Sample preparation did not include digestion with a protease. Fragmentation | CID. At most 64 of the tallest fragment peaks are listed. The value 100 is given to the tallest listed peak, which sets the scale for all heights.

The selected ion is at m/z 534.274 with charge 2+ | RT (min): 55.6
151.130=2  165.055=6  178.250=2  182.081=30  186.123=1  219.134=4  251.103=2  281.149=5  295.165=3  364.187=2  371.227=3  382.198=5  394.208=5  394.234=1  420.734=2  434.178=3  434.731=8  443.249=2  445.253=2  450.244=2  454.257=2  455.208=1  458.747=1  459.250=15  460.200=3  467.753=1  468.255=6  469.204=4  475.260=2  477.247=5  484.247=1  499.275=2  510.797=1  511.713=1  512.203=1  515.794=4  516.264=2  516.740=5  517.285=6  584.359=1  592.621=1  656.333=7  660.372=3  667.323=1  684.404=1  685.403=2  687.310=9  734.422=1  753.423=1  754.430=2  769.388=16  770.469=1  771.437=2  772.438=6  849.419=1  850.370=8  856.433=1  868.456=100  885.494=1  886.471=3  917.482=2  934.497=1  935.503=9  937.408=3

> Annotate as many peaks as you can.
m/z 182.081: y(1)
m/z 281.149: y(2)
m/z 394.234: y(3)
m/z 656.333: y(5)
m/z 394.208: b(7)^2
m/z 886.471: b(8)
m/z 769.388: b(7)-H2O
m/z 868.456: b(8)-H2O
m/z 434.731: b(8)-H2O^2
m/z 186.123: internal GK
m/z 475.260: internal FDLV

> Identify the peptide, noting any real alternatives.
#1 EPGKFDLVY: 99%
Further peaks fit a co-eluting peptide: RLLEATSYL [z=2] - y(2) 295.165, y(3) 382.198, b(6) 684.404, b(7) 771.437, b(8) 934.497